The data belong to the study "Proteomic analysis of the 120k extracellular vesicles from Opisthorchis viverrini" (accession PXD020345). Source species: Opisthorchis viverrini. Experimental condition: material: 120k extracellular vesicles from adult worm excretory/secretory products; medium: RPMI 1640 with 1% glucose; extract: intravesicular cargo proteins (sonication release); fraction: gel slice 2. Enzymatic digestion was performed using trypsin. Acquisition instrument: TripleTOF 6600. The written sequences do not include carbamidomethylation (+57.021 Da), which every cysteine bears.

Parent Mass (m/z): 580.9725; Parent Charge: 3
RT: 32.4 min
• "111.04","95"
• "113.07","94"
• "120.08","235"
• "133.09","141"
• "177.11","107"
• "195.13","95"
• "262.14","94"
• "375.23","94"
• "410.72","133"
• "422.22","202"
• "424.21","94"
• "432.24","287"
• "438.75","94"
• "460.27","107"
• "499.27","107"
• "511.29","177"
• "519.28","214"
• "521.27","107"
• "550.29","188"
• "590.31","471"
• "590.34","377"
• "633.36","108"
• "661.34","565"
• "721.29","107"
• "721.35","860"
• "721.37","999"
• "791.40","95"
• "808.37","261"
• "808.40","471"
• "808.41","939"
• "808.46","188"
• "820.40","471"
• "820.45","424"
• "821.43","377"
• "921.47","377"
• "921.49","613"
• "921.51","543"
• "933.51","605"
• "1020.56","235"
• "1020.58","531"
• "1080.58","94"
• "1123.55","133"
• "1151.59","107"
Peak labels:
m/z 262.14: y2
m/z 375.23: y3
m/z 432.24: y4
m/z 721.35: y7
m/z 820.40: y8
m/z 410.72: y8++
m/z 933.51: y9
m/z 1080.58: y10
m/z 422.22: b4
m/z 519.28: b5
m/z 590.31: b6
m/z 661.34: b7
m/z 808.41: b8
m/z 921.49: b9
m/z 1020.56: b10
m/z 1151.59: b11
m/z 791.40: b8-NH3
m/z 120.08: immonium F
Top hit: GHQVPAAFLVMASGLDK [secure, 99%]
Theoretical neutral mass: 1739.9029 Da; Precursor mass error: -4.1 ppm; Matched intensity: 50%; Backbone bonds with an ion: 11 of 16; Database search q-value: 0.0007; Measured neutral mass: 1739.896 Da